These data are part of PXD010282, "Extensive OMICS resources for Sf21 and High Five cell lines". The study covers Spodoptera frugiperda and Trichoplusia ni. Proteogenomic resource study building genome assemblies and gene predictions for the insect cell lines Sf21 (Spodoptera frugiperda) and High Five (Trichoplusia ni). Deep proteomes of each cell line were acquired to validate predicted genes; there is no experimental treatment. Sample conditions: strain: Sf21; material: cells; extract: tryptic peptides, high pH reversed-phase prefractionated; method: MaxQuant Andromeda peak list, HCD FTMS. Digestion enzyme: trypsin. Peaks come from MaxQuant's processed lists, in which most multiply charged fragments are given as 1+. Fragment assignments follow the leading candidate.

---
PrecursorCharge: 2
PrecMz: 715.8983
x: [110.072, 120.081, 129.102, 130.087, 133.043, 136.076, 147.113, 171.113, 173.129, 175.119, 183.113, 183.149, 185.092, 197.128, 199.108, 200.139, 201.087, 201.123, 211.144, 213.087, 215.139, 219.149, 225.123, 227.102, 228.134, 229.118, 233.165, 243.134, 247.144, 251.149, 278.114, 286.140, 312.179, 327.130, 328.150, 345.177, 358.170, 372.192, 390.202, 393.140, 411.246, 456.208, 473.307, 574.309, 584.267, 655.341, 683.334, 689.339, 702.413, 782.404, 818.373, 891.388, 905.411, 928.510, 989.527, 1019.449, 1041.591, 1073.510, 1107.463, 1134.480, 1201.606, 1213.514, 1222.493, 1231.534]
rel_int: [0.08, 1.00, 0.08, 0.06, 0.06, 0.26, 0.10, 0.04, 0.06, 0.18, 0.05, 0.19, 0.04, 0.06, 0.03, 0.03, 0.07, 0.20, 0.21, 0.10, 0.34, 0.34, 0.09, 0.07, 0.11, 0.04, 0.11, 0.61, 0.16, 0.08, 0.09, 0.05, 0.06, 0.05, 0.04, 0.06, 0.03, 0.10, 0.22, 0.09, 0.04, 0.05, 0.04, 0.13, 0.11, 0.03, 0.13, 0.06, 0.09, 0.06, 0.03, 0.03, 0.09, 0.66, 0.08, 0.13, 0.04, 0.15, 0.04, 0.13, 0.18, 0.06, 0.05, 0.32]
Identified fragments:
ion	m/z
y1	147.113
y4	473.307
y6	702.413
y8	928.510
y9	1041.591
b2	243.134
b3	390.202
y1-H2O	129.102
y1-NH3	130.087
b2-H2O	225.123
b3-H2O	372.192
a2	215.139
internal-IP-CO	183.149
internal-PE-CO	199.108
internal-QV-CO	200.139
internal-IP	211.144
internal-PE	227.102
internal-QV	228.134
internal-PET	328.150
internal-TQQ	358.170
internal-PETQ	456.208
internal-PETQQ	584.267
internal-PETQQV	683.334
imm(F)	120.081
Proposed peptides:
- ELFIPETQQVVK	99%
Calculated mass: 1429.7817 Da
Intensity explained: 53%
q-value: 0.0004
Neutral mass: 1429.782 Da